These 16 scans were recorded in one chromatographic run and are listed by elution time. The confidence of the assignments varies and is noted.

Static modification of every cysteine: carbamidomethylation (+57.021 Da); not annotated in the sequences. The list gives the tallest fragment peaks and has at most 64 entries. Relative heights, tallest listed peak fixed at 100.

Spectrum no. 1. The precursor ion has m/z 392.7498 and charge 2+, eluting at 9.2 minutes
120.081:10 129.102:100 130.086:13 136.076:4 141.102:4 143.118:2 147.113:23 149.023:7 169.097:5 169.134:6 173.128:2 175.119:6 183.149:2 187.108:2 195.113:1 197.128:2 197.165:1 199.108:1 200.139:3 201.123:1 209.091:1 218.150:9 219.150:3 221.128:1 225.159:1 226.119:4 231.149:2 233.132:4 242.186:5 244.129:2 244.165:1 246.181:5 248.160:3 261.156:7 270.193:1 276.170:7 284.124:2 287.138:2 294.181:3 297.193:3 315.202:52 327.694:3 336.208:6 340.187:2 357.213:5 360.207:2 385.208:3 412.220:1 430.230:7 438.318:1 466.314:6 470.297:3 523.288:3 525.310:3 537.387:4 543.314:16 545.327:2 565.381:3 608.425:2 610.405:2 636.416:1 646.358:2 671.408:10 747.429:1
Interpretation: IKIDPAK
Confidence: 0.90
Also possible: -
Elemental formula: C36H65N9O10; Residues whose order the peaks leave open: none
Annotated peaks: y1 = 147.113; y2 = 218.150; y3 = 315.202; y4 = 430.230; y5 = 543.314; y6 = 671.408; y6++ = 336.208; b2 = 242.186; b4 = 470.297; y1-H2O = 129.102; y1-NH3 = 130.086; y2-H2O = 200.139; y2-NH3 = 201.123; y3-H2O = 297.193; y4-H2O = 412.220; y6-NH3++ = 327.694; b2-NH3 = 225.159; int. DPA = 284.124; int. KID = 357.213

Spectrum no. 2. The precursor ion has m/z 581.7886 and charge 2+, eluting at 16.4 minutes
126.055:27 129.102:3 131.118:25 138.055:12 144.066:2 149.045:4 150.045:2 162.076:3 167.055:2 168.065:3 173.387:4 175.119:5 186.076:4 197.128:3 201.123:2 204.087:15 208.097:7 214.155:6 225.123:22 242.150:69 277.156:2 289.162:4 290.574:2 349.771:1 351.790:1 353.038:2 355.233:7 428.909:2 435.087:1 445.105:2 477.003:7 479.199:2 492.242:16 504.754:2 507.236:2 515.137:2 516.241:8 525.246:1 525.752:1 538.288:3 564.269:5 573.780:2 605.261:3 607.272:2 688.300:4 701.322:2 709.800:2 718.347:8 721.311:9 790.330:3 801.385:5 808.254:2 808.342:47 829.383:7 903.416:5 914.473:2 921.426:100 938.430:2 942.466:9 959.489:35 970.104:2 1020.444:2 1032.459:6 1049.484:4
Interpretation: LQLSNDN(+203.08)R
Confidence: 0.90
Also possible: -
Elemental formula: C46H79N15O20; Residues whose order the peaks leave open: none
Annotated peaks: y1 = 175.119; y2 = 492.242; y3 = 607.272; y4 = 721.311; y5 = 808.342; y6 = 921.426; y7 = 1049.484; y7++ = 525.246; b2 = 242.150; b3 = 355.233; y5-H2O = 790.330; y6-H2O = 903.416; y7-NH3 = 1032.459; y7-H2O++ = 516.241; b2-NH3 = 225.123; a2 = 214.155; int. LS = 201.123; y7++ 13C = 525.752

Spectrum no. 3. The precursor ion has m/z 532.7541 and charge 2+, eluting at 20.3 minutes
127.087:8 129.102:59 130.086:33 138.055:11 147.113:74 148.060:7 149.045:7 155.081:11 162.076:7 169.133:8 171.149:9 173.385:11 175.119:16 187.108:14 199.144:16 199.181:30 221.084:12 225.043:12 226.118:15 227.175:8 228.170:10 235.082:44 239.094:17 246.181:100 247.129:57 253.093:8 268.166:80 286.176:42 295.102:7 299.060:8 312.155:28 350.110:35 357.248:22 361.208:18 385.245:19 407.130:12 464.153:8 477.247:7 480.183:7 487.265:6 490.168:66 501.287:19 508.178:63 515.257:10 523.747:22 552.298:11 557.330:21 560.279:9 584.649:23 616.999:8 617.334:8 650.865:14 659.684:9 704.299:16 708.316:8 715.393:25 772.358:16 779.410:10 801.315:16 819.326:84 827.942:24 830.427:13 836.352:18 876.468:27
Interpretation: HD(-18.01)DGTPVDVK
Confidence: 0.85
Also possible: something unlisted (0.15)
Elemental formula: C45H69N13O17; Residues whose order the peaks leave open: H1-D2, P6-V7
Annotated peaks: y1 = 147.113; y2 = 246.181; y3 = 361.208; y5 = 557.330; y7 = 715.393; y8 = 830.427; b2 = 235.082; b3 = 350.110; b4 = 407.130; b5 = 508.178; b7 = 704.299; b8 = 819.326; y1-H2O = 129.102; y1-NH3 = 130.086; y2-H2O = 228.170; b5-H2O = 490.168; b8-H2O = 801.315; a5 = 480.183; p-H2O++ = 523.747; int. PVD = 312.155

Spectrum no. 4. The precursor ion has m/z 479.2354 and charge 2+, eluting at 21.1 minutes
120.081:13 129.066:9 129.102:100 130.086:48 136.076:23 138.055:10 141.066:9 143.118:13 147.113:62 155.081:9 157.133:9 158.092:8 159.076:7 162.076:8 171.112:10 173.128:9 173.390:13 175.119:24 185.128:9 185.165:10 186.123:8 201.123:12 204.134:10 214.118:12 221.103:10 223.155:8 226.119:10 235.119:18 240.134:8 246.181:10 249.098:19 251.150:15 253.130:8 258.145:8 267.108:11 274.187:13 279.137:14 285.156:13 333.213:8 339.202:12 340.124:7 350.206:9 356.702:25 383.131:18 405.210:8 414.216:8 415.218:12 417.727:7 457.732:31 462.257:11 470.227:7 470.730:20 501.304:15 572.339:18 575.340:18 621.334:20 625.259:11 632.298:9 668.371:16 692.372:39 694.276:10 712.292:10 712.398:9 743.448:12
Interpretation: (+43.01)-SDHLESVK
Confidence: 0.85
Also possible: something unlisted (0.15)
Elemental formula: C39H64N12O16; Residues whose order the peaks leave open: none
Annotated peaks: y1 = 147.113; y2 = 246.181; y3 = 333.213; y4 = 462.257; y5 = 575.340; y6 = 712.398; y6++ = 356.702; y7++ = 414.216; b3 = 383.131; b5 = 625.259; b6 = 712.292; y1-H2O = 129.102; y1-NH3 = 130.086; y7-H2O++ = 405.210; b6-H2O = 694.276; p-H2O++ = 470.227

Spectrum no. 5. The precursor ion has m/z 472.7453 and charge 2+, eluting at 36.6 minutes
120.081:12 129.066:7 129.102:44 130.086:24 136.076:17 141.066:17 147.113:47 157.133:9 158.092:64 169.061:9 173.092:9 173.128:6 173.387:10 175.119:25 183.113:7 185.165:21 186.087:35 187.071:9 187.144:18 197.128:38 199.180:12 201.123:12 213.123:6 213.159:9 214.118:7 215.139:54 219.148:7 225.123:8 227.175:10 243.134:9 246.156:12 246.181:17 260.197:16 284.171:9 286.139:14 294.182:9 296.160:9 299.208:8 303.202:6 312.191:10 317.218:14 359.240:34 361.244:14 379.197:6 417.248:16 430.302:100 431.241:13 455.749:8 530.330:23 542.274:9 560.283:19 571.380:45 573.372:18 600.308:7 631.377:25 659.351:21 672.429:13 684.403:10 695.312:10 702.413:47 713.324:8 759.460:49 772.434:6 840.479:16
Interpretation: GDLVEFHK
Confidence: 0.90
Also possible: -
Elemental formula: C43H65N11O13; Residues whose order the peaks leave open: G1-D2
Annotated peaks: y1 = 147.113; y2 = 284.171; y3 = 431.241; y4 = 560.283; y5 = 659.351; y6 = 772.434; b3 = 286.139; y1-H2O = 129.102; y1-NH3 = 130.086; y4-H2O = 542.274; F immonium = 120.081

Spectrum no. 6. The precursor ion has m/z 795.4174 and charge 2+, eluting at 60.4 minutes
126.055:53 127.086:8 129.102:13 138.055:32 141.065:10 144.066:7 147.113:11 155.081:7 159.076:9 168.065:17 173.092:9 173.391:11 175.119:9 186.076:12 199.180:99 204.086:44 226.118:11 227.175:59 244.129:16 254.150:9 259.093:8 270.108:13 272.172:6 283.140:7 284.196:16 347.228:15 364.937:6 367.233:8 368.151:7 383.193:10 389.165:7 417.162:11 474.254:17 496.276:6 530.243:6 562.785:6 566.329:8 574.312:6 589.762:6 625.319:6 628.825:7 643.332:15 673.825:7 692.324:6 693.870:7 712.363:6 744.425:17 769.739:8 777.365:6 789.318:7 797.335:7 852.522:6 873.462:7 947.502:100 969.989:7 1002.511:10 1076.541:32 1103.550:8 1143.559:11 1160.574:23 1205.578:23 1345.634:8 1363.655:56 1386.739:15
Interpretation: ILGTEEPSN(+203.08)VTVK
Confidence: 0.65
Also possible: ILGTEEPS(+203.08)NVTVK (0.20)
The peaks do not settle the modification site.
Annotated peaks for the first candidate: y1 = 147.113; y3 = 347.228; y7 = 947.502; y7++ = 474.254; y8 = 1076.541; y9 = 1205.578; y11 = 1363.655; b2 = 227.175; b3 = 284.196; b6 = 643.332; y1-H2O = 129.102; y11-H2O = 1345.634; y11-NH3++ = 673.825; b4-H2O = 367.233; b5-H2O = 496.276; b6-H2O = 625.319; a2 = 199.180; int. GT-H2O = 141.065; int. GT = 159.076; int. EE = 259.093; int. GTEE = 417.162

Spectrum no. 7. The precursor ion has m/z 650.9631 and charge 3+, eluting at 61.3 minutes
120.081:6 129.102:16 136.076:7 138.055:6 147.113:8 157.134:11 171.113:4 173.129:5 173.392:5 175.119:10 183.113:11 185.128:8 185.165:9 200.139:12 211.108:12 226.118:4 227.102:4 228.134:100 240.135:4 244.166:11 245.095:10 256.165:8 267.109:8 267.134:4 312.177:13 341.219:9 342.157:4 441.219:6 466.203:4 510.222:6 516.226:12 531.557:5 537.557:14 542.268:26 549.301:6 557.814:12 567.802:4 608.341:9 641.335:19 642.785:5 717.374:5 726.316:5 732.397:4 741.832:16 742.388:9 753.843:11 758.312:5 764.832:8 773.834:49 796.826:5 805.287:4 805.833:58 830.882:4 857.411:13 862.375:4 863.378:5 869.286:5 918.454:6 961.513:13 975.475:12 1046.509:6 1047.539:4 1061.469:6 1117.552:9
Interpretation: LNIPMM(+31.99)SAGM(+15.99)DTVTEHR
Confidence: 0.45
Also possible: LNIPM(+31.99)MSAGM(+15.99)DTVTEHR (0.35); something unlisted (0.20)
The peaks do not settle the modification site.
Annotated peaks for the first candidate: y1 = 175.119; y2 = 312.177; y3 = 441.219; y4 = 542.268; y5 = 641.335; y6 = 742.388; y7 = 857.411; y9 = 1061.469; y14++ = 805.833; y14+++ = 537.557; y15++ = 862.375; b2 = 228.134; b3 = 341.219; y14-CH4SO++ = 773.834; y14-H2O++ = 796.826; b2-NH3 = 211.108; a2 = 200.139; int. EH = 267.109

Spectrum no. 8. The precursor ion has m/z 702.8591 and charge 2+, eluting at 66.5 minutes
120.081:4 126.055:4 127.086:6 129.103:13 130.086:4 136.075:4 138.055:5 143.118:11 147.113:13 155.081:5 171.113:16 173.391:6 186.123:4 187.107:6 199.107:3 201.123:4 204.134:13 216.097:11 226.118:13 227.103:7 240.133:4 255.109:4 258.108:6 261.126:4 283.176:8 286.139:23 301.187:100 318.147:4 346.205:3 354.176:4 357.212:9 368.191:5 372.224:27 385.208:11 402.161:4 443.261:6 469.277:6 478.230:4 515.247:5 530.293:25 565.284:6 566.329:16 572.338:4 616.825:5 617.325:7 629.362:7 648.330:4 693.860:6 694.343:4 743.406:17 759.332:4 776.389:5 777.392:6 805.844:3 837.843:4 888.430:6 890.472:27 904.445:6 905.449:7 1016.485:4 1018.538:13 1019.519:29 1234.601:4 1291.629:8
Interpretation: LGGLQPGQDRWR and a sodium ion in place of a proton (+21.982 Da), position not fixed by the fragments
Confidence: 0.40
Also possible: IGDIDM(+15.99)IQNELK (0.10); something unlisted (0.50)
More than one sequence is compatible with the scan.
Annotated peaks for the first candidate: y10 = 1234.601; y11 = 1291.629; b2 = 171.113; b5 = 469.277; b6 = 566.329; a2 = 143.118; p-H2O++ = 693.860; p-NH3++ = 694.343

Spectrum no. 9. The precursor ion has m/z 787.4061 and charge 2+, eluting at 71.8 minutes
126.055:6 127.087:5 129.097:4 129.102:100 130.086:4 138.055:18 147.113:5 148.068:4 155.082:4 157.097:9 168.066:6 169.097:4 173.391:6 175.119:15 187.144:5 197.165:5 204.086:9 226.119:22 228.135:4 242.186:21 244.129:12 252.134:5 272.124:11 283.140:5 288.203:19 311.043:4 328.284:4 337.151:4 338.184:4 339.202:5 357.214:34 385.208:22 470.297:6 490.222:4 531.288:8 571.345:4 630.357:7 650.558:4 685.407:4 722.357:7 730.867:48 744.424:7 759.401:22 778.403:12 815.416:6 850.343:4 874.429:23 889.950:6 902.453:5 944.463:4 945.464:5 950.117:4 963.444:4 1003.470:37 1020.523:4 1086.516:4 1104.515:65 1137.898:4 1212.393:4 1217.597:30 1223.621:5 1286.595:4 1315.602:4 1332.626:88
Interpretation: VK(+14.02)DLSEEEVNEIR
Confidence: 0.65
Also possible: something unlisted (0.35)
Annotated peaks: y1 = 175.119; y2 = 288.203; y4 = 531.288; y5 = 630.357; y6 = 759.401; y9 = 1104.515; y10 = 1217.597; y11 = 1332.626; b2 = 242.186; b3 = 357.214; b4 = 470.297; b7 = 815.416; b8 = 944.463; y11-NH3 = 1315.602; b3-H2O = 339.202; p-H2O++ = 778.403; b8 13C = 945.464

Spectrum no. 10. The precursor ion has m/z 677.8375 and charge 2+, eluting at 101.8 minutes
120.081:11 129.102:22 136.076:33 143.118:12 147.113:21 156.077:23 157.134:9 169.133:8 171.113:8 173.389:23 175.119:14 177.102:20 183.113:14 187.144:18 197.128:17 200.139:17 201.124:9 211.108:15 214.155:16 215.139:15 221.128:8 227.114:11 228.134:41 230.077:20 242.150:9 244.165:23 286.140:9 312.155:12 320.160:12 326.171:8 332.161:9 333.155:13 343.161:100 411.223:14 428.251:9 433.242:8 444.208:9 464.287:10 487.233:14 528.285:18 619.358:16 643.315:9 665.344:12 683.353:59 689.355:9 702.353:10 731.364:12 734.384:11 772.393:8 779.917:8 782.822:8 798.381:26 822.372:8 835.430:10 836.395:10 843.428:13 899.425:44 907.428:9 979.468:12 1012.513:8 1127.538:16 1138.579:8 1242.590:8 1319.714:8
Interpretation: INDLTDPVM(+15.99)LAH
Confidence: 0.99
Also possible: -
Elemental formula: C58H95N15O20S; Residues whose order the peaks leave open: I1-N2, P7-V8, M9-L10
Annotated peaks: y1 = 156.077; y2 = 227.114; y4 = 487.233; y6 = 683.353; y7 = 798.381; y8 = 899.425; y9 = 1012.513; y10 = 1127.538; b2 = 228.134; b3 = 343.161; y6-CH4SO = 619.358; y7-CH4SO = 734.384; y8-CH4SO = 835.430; b2-NH3 = 211.108; a2 = 200.139; int. DPV = 312.155; int. M(+15.99)LA = 332.161; int. NDLT = 444.208; int. PVM(+15.99)LA = 528.285

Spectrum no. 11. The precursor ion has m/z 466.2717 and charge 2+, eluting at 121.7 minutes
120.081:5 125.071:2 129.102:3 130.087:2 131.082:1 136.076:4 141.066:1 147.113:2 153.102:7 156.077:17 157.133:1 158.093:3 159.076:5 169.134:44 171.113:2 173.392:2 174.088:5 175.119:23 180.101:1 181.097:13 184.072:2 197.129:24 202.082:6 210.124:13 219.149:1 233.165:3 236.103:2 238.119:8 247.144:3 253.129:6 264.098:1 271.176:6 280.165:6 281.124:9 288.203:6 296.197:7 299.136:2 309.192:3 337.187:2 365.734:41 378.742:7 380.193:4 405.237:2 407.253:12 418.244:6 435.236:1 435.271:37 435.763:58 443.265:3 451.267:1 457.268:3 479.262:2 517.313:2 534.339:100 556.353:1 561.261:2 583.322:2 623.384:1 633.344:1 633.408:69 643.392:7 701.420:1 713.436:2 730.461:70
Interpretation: (+43.01)-GTPVVFIR
Confidence: 0.80
Also possible: something unlisted (0.20)
Annotated peaks: y1 = 175.119; y2 = 288.203; y3 = 435.271; y4 = 534.339; y5 = 633.408; y6 = 730.461; y6++ = 365.734; b2 = 202.082; b3 = 299.136; y1-NH3 = 158.093; y2-NH3 = 271.176; y3-NH3 = 418.244; y4-NH3 = 517.313; y6-NH3 = 713.436; y7-H2O++ = 407.253; b2-H2O = 184.072; b3-H2O = 281.124; b4-H2O = 380.193; b5-H2O = 479.262; a2 = 174.088; p-H2O++ = 457.268; int. PV-CO = 169.134; int. PV = 197.129; int. VF-CO = 219.149; int. VF = 247.144; int. PVV = 296.197; int. PVVF = 443.265; int. PVVFI = 556.353; F immonium = 120.081

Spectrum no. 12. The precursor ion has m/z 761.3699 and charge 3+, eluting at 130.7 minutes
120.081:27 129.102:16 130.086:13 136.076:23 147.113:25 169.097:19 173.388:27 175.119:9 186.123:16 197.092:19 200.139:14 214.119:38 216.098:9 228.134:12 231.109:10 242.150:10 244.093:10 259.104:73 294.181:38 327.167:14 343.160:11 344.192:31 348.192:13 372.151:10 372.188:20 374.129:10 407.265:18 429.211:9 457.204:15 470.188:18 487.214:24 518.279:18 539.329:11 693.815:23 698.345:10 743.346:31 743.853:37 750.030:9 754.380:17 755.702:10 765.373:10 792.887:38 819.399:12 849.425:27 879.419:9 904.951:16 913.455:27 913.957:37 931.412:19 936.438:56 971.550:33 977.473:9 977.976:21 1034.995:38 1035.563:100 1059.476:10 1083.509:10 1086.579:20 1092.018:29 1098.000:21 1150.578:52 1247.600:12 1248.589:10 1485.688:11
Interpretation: no confident match

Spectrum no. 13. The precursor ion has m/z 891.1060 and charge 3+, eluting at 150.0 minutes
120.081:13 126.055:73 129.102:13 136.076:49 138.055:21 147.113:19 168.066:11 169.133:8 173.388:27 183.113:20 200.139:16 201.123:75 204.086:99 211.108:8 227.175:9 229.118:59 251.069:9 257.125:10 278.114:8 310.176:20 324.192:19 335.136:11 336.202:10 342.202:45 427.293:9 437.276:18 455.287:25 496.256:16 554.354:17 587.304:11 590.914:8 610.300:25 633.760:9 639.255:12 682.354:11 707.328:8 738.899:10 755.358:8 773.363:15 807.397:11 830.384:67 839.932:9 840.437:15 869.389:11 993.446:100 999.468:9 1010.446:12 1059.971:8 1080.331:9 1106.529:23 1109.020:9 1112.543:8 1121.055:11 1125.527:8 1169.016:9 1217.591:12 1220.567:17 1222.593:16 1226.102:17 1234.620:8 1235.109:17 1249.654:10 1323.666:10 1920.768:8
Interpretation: EVLLVVHN(+203.08)ESQNLYGYNWYK
Confidence: 0.70
Also possible: EVLLVVHNES(+203.08)QNLYGYNWYK (0.15); something unlisted (0.15)
The peaks do not settle the modification site.
Annotated peaks for the first candidate: y1 = 147.113; y2 = 310.176; y3 = 496.256; y4 = 610.300; y5 = 773.363; y6 = 830.384; y7 = 993.446; y8 = 1106.529; y9 = 1220.567; y16++ = 1109.020; b2 = 229.118; b3 = 342.202; b4 = 455.287; b5 = 554.354; b13++ = 839.932; y1-H2O = 129.102; b2-H2O = 211.108; b3-H2O = 324.192; b4-H2O = 437.276; a2 = 201.123; a4 = 427.293; int. LL = 227.175; int. YN = 278.114; int. GYN = 335.136; int. VVH = 336.202; Y immonium = 136.076; b13++ 13C = 840.437

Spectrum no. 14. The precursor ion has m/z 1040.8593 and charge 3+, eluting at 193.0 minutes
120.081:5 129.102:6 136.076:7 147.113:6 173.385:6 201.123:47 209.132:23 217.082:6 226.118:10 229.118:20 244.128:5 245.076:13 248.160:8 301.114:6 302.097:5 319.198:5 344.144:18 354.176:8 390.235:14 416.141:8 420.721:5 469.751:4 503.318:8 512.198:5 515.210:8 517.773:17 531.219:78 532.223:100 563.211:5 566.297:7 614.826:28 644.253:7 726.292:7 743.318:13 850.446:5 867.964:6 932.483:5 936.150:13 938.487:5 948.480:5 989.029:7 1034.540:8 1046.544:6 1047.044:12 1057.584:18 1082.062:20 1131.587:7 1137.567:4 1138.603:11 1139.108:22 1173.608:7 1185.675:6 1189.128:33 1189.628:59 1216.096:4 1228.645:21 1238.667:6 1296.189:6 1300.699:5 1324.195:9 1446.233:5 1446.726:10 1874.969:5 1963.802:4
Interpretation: DIDEGNVTLADLEAYSLDKPQSELIAATK selected as M+1
Confidence: 0.99
Also possible: -
Elemental formula: C135H219N33O51; Residues whose order the peaks leave open: D1-I2, G5-N6, A14-L17, P20-L24
Annotated peaks: y1 = 147.113; y2 = 248.160; y3 = 319.198; y4 = 390.235; y5 = 503.318; y10 = 1057.584; y11 = 1185.675; y12 = 1300.699; y16++ = 867.964; y17++ = 932.483; y18++ = 989.029; y19++ = 1046.544; y20++ = 1082.062; y21++ = 1138.603; y22++ = 1189.128; y23++ = 1238.667; y25++ = 1324.195; y27++ = 1446.233; b2 = 229.118; b3 = 344.144; b6 = 644.253; b7 = 743.318; y1-H2O = 129.102; b5-H2O = 512.198; b7-NH3 = 726.292; a2 = 201.123; int. AAT-H2O = 226.118; int. AAT = 244.128; int. EGN = 301.114; int. DEG = 302.097; int. DEGN = 416.141; Y immonium = 136.076; y19++ 13C = 1047.044; y21++ 13C = 1139.108; y22++ 13C = 1189.628; y27++ 13C = 1446.726

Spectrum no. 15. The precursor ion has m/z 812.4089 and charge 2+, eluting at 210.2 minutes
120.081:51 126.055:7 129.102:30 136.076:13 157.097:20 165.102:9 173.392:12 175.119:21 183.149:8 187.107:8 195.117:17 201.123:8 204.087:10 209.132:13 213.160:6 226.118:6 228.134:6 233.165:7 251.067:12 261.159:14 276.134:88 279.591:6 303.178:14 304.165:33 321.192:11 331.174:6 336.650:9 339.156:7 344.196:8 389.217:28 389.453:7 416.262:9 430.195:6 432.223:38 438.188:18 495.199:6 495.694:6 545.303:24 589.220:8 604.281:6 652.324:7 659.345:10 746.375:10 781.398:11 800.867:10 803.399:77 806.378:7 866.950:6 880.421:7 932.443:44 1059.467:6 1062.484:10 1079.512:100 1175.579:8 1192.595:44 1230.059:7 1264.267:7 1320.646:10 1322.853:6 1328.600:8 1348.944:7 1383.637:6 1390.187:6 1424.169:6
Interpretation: (+43.01)-IFQIFEGSNEIQR
Confidence: 0.90
Also possible: -
Elemental formula: C72H110N20O23; Residues whose order the peaks leave open: none
Annotated peaks: y1 = 175.119; y2 = 303.178; y3 = 416.262; y5 = 659.345; y6 = 746.375; y7 = 803.399; y8 = 932.443; y10 = 1192.595; y11 = 1320.646; b1 = 157.097; b2 = 304.165; b3 = 432.223; b4 = 545.303; b9 = 1079.512; y10-NH3 = 1175.579; y11-NH3++ = 652.324; b9-NH3 = 1062.484; a1 = 129.102; int. IF-CO = 233.165; int. IF = 261.159; int. FQ = 276.134; int. FQI = 389.217; F immonium = 120.081

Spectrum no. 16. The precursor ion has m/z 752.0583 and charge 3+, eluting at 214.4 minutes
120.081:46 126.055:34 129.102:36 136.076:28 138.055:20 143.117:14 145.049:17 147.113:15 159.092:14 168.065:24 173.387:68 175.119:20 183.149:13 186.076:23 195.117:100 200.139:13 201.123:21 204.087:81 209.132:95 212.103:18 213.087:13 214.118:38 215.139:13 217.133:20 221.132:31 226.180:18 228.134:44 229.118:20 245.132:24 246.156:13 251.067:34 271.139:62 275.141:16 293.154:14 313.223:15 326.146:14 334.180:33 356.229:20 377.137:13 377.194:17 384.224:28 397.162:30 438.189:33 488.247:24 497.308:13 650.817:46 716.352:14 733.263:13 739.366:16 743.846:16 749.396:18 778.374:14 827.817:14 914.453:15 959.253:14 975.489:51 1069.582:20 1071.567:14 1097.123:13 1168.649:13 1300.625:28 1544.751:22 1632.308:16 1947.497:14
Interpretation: (+43.01)-LGGIINVPFPNNPEFQDLAR
Confidence: 0.90
Also possible: -
Elemental formula: C102H156N28O30; Residues whose order the peaks leave open: L1-G2, N6-V7, P8-F9, P10-N12, P13-E14, F15-L18
Annotated peaks: y1 = 175.119; y2 = 246.156; y6 = 749.396; y8 = 975.489; y8++ = 488.247; y11 = 1300.625; y11++ = 650.817; y13 = 1544.751; b2 = 214.118; b3 = 271.139; b4 = 384.224; b5 = 497.308; y5-NH3++ = 293.154; a1 = 129.102; a4 = 356.229; int. GGI = 228.134; int. PNN = 326.146; F immonium = 120.081

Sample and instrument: Label-free metaproteomics of stool microbes from healthy volunteers and ulcerative colitis patients, run in parallel with 16S rRNA sequencing, to find proteins differing between the groups. A subset of samples was also enriched with a biotinylated fluorophosphonate probe to profile active serine hydrolases. The proteins were cleaved with trypsin. The mass spectrometer used was Orbitrap Fusion, with HCD as the fragmentation method.